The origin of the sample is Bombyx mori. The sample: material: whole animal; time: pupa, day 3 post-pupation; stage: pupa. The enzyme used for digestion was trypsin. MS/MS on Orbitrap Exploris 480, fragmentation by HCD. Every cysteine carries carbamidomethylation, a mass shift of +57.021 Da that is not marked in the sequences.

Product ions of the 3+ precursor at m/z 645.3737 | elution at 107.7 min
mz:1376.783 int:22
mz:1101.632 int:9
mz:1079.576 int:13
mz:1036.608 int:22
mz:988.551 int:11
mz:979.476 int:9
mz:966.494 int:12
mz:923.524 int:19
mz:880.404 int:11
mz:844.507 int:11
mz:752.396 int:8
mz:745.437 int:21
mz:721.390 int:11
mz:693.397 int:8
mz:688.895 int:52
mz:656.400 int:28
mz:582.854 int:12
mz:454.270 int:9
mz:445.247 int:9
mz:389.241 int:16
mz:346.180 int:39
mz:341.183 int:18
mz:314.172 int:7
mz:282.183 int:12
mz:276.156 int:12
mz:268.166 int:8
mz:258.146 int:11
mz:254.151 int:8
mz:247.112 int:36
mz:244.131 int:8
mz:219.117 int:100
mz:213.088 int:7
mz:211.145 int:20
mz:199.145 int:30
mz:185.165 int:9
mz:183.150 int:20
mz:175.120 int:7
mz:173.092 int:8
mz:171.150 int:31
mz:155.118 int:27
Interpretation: M(ox)VVVLPDKID(-h2o)GLPAVLEK [85%]
Chemical formula: C89H152N20O25S
Calculated mass: 1933.0958 Da
Mass error: +1.8 ppm
Intensity explained: 81%
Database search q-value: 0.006
Stretches of unproven order: M1-V2, P6-D7, D10-L12, P13-V15, E17-K18
Assignments: 171.15 = int(VV-CO), 183.15 = int(LP-CO), 199.15 = int(VV), 211.15 = int(LP), 213.09 = int(PD), 219.12 = a2, 244.13 = int(DK), 247.11 = b2, 258.15 = y2-H2O, 268.17 = int(GLP), 276.16 = y2, 282.18 = b3-CH4SO, 341.18 = int(PDK), 346.18 = b3, 389.24 = y3, 445.25 = b4, 454.27 = int(LPDK), 582.85 = y11++, 656.40 = y6, 688.90 = y13++, 745.44 = y14++, 752.40 = b7-H2O, 844.51 = y16++, 923.52 = y9, 1036.61 = y10, 1101.63 = b11-CH4SO, 1376.78 = y13